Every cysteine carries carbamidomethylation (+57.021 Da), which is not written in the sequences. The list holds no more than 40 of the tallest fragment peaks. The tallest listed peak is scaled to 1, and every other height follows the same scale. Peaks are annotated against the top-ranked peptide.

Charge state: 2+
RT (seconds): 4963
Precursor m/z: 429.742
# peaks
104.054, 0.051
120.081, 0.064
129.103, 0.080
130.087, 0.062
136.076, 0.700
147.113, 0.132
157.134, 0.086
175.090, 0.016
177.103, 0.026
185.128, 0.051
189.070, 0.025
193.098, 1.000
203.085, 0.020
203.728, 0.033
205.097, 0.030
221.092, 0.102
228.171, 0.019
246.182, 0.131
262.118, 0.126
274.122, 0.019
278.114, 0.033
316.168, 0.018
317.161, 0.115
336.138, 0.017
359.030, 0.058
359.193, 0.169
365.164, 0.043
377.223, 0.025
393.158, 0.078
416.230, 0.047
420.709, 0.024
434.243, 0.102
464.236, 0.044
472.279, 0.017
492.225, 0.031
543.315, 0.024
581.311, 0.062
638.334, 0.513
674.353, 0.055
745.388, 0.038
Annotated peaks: 147.113 (y1); 359.193 (y3); 472.279 (y4); 543.315 (y5); 674.353 (y6); 745.388 (y7); 185.128 (b2); 316.168 (b3); 129.103 (y1-H2O); 130.087 (y1-NH3); 157.134 (a2); 104.054 (imm(M))
Peptide call: LAMAIPDK
Assignment confidence: 99%
Mods: none
Monoisotopic mass: 857.4681 Da
Matched intensity: 18%
Bonds covered: 6 of 7
From protein: 1,4-alpha-glucan-branching enzyme (GBE1, Q04446)
Protein positions: 435-442
Residues the ladder does not order: P6-D7
Probably co-isolated: GYGFGMVK, charge 2, m/z 429.71; its peaks: 221.092 (b2); 246.182 (y2); 278.114 (b3); 377.223 (y3); 434.243 (y4); 581.311 (y5); 638.334 (y6)

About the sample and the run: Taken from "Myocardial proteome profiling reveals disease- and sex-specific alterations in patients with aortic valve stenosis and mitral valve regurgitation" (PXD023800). Source species: Homo sapiens. Recorded for this sample: run type: pooled QC; method: Q Exactive HF-X, label-free data-dependent acquisition, unfractionated. Proteins were cut into peptides with trypsin. Fragment ions were generated by HCD.